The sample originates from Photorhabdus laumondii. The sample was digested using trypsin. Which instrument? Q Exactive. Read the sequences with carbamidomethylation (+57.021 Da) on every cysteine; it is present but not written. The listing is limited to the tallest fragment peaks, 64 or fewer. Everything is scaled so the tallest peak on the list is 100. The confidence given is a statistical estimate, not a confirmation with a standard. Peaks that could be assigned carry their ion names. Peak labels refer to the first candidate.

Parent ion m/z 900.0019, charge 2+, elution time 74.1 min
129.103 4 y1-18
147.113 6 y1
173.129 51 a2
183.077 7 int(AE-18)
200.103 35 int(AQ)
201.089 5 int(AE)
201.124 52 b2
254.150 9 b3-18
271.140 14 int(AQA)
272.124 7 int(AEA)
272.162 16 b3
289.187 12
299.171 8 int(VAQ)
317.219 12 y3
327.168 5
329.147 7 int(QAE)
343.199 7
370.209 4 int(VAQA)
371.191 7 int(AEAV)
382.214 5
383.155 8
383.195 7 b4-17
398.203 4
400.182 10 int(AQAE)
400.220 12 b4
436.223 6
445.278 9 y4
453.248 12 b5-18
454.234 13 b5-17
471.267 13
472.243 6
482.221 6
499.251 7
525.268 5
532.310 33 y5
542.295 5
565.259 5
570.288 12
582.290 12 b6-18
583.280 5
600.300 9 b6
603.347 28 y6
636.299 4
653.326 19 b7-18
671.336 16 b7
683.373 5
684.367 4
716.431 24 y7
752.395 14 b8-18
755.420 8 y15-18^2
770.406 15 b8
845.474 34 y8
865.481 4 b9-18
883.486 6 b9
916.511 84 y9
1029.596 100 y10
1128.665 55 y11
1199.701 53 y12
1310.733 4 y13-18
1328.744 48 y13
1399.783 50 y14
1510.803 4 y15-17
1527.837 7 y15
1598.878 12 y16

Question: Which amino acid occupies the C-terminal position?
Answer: Lysine [K].

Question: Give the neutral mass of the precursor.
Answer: 1797.989 Da, obtained as 2 × (m/z − 1.00728).

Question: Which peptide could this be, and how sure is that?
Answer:
  TVAQAEAVIAELASQGLK, 99%

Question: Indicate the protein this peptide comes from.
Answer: Phosphoenolpyruvate synthase (ppsA, A0A6L9JID2), residues 651 to 668.

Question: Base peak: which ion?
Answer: Ion: y10. m/z: 1029.596. Corresponds to the last 10 residues (IAELASQGLK), charge 1+.